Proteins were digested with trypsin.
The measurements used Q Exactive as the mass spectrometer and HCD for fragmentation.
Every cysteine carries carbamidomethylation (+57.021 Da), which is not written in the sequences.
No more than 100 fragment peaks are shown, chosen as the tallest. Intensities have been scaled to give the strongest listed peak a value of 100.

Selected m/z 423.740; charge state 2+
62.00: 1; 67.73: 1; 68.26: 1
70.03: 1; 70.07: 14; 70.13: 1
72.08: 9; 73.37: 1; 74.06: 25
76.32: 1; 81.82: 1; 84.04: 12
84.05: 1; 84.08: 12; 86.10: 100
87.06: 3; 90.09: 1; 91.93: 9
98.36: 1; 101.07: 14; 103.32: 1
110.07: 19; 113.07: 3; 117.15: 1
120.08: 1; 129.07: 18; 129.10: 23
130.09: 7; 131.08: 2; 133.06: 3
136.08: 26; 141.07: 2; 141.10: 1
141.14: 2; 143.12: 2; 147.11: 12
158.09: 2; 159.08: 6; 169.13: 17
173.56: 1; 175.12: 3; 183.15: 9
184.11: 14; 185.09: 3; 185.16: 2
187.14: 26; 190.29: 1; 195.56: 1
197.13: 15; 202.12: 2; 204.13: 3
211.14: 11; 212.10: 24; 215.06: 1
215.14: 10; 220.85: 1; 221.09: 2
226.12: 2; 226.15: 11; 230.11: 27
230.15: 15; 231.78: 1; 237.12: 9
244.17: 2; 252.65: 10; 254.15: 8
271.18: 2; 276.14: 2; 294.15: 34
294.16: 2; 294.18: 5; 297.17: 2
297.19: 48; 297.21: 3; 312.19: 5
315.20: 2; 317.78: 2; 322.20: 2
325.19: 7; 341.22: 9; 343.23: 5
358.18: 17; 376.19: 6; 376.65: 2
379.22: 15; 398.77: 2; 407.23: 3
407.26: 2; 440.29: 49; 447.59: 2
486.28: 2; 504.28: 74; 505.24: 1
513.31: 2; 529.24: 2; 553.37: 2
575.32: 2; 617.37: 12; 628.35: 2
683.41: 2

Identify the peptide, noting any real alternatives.
AGTLPIM(+15.99)K, probability 99%

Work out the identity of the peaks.
P immonium at 70.07 | T immonium at 74.06 | K-NH3 immonium at 84.08 | L/I immonium at 86.10 | a2 at 101.07 | b2 at 129.07 | y1-H2O at 129.10 | y1-NH3 at 130.09 | int GT-CO at 131.08 | int GT-H2O at 141.07 | y1 at 147.11 | int GT at 159.08 | int LP-CO at 183.15 | int TL-CO at 187.14 | int TL-H2O at 197.13 | a3 at 202.12 | int LP at 211.14 | b3-H2O at 212.10 | int TL at 215.14 | b3 at 230.11 | y2-CH4SO at 230.15 | y4 2+ at 252.65 | y2-H2O at 276.14 | y2 at 294.15 | int TLP-H2O at 294.18 | int TLP at 312.19 | b4-H2O at 325.19 | y3-CH4SO at 343.23 | int PIM(+15.99) at 358.18 | y7-H2O 2+ at 379.22 | y3 at 407.23 | y4-CH4SO at 440.29 | y4-H2O at 486.28 | y4 at 504.28 | y5-CH4SO at 553.37 | y5 at 617.37